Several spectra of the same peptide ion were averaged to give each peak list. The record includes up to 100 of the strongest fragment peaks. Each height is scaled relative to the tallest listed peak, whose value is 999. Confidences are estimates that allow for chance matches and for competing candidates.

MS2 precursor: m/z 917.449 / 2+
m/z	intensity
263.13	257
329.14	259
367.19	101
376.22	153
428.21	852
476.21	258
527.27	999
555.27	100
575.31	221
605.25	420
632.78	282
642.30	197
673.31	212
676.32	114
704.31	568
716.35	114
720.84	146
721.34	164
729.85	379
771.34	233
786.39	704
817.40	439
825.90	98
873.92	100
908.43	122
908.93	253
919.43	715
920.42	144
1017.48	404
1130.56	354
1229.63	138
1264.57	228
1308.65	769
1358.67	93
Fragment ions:
| m/z | ion |
|---|---|
| 704.31 | b6 |
| 817.40 | b7 |
| 605.25 | b5 |
| 1017.48 | y9 |
| 1130.56 | y10 |
| 476.21 | b4 |
| 908.93 | prec-H2O²⁺ M+1 |
| 771.34 | y7 |
| 642.30 | y6 |
| 1229.63 | y11 |
| 908.43 | prec-H2O²⁺ |
| 676.32 | a6 |
| 367.19 | y3 |
| 555.27 | y5 |
| 873.92 | y15²⁺ |
| 1358.67 | y12 |
ID: SPYQEVLVFESSTYGK [0.99]
Explained intensity: 37%; Cleavages seen: 9 of 15; Order not fixed by the main ion series: P2-Q4, V8-F9, S12-T13, Y14-K16

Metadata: The material is from Zea mays. Fragmented by CID.